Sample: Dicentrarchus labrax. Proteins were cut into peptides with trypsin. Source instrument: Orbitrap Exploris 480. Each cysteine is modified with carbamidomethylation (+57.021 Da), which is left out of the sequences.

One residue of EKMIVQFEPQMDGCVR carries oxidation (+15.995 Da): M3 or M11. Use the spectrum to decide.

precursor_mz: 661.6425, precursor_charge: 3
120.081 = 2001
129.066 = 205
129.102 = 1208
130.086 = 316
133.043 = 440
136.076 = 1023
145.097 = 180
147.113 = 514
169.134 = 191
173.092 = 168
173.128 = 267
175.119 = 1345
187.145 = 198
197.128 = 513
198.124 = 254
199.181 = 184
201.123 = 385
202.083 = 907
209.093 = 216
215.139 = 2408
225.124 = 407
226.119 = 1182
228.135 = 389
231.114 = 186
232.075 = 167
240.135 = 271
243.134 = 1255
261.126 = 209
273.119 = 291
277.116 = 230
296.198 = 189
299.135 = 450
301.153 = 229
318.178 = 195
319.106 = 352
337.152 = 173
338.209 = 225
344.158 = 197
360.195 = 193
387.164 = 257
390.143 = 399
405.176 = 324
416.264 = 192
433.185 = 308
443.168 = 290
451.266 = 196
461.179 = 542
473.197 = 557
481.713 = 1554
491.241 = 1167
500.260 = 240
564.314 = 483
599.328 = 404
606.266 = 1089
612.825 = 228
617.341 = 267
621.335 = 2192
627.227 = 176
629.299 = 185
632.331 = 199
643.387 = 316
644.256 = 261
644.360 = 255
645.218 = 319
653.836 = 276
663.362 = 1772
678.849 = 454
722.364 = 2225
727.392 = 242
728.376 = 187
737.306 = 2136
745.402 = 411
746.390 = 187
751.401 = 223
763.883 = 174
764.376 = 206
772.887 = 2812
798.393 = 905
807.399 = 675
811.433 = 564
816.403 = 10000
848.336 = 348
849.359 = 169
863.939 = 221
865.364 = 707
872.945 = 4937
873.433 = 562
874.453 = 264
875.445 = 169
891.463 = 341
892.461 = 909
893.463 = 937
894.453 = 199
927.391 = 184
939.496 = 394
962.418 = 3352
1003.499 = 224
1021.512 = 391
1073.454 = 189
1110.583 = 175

Checked against y8++ at 481.713, y6 at 737.306 and y8 at 962.418: M3 fits, no fit for M11. Site = M3; peptide = EKM(ox)IVQFEPQMDGCVR.

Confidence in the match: firm, 99%
Fragment annotation: 120.08 = immonium F, 133.04 = immonium C(cam), 175.12 = y1, 240.14 = b2-H2O, 360.20 = int(M(ox)IV), 387.16 = b3-H2O, 405.18 = b3, 433.19 = y7++, 473.20 = y8-NH3++, 481.71 = y8++, 491.24 = y4, 500.26 = b4-H2O, 599.33 = b5-H2O, 606.27 = y5, 617.34 = b5, 737.31 = y6, 848.34 = y7-NH3, 865.36 = y7, 874.45 = b7-H2O, 892.46 = b7, 893.46 = b7 isotope, 962.42 = y8, 1003.50 = b8-H2O, 1021.51 = b8, 1073.45 = y9-H2O